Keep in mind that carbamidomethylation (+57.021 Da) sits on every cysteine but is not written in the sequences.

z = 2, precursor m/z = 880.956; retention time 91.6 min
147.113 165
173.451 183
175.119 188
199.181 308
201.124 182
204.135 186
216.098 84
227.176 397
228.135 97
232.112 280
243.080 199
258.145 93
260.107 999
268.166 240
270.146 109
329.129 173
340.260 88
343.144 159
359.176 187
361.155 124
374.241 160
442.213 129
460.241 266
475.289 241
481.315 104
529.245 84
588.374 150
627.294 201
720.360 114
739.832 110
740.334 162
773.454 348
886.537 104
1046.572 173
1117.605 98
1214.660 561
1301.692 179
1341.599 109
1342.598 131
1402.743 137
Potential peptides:
1) VCVTSPACIGQITGLGK - confident
Modified residues: only the fixed ones | Chemical formula: C74H129N21O24S2 | Theoretical neutral mass: 1759.8961 Da | Matched intensity: 64% | Bonds covered: 13 of 16 | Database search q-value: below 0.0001 | Species: Fusobacterium nucleatum | Order taken from the database: V1-C2, G10-Q11, G14-L15
Assignments:
y1+ 147.113
y2+ 204.135
y4+ 374.241
y5+ 475.289
y6+ 588.374
y8+ 773.454
y9+ 886.537
y10+ 1046.572
y11+ 1117.605
y12+ 1214.660
y13+ 1301.692
y14+ 1402.743
b2+ 260.107
b3+ 359.176
b4-H2O+ 442.213
b5-H2O+ 529.245
a2+ 232.112
int(VT) 201.124
int(GLG) 228.135
int(PAC) 329.129
int(CVT-H2O) 343.144
int(CVT) 361.155
int(PACIGQ) 627.294

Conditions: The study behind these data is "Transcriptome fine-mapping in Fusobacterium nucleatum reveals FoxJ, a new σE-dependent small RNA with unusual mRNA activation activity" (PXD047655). Sampled organism(s): Fusobacterium nucleatum subsp. nucleatum ATCC 23726. Conditions of this sample: strain: ATCC 23726; material: cells; genome: NZ_CP028109.1. The digestion used trypsin. Data were collected with HCD fragmentation on Orbitrap Fusion.